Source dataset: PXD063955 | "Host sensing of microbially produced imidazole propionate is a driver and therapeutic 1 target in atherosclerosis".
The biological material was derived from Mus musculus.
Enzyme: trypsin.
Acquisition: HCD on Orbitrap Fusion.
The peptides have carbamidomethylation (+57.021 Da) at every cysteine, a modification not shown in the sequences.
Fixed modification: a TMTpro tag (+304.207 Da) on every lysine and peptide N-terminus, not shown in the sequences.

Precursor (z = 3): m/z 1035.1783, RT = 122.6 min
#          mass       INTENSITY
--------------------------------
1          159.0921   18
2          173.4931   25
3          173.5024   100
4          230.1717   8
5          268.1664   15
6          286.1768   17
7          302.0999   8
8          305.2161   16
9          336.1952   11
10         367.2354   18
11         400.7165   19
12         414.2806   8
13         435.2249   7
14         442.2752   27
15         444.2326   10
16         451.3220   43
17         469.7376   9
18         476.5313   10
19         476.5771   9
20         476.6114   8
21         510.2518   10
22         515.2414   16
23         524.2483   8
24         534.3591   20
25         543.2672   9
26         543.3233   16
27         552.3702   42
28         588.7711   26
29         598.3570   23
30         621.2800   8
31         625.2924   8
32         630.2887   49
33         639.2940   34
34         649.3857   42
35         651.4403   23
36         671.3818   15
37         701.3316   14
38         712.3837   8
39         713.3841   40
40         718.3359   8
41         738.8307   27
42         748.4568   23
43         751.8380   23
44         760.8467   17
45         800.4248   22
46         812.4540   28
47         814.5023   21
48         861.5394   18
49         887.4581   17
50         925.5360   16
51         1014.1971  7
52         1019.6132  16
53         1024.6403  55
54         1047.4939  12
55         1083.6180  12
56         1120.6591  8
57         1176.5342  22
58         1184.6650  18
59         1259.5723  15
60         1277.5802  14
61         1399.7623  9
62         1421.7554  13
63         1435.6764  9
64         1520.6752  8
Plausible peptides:
  HTQESCETWGVNGETGTLVDM(+15.99)K (0.90)
Mods: oxidation on M21; Chemical formula: C118[13C]14H209N31[15N]4O46S2; Share of listed intensity explained: 60%; Order not shown by the fragments: W9-G10, V11-E14, G16-T17
Assigned peaks:
b8-H2O++ 630.2887
y1+ 451.3220
y3-CH4SO+ 649.3857
y3+ 713.3841
b8++ 639.2940
y4+ 812.4540
b1+ 442.2752
b7++ 588.7711
y2+ 598.3570
y4-CH4SO+ 748.4568
b10-H2O++ 751.8380
b4+ 800.4248
b7+ 1176.5342
y2-CH4SO+ 534.3591
b4++ 400.7165
y8+ 1184.6650
y5-CH4SO+ 861.5394
immonium W 159.0921
b10++ 760.8467
b5+ 887.4581
b2+ 543.3233
cleaved tag 305.2161
b6-H2O++ 515.2414
y7-CH4SO+ 1019.6132
y5+ 925.5360
b3+ 671.3818
b8-H2O+ 1259.5723
b8+ 1277.5802
y7+ 1083.6180
b6+ 1047.4939
b3++ 336.1952
b5++ 444.2326
b10+ 1520.6752
b6++ 524.2483
y8-CH4SO+ 1120.6591
a1+ 414.2806
b5-H2O++ 435.2249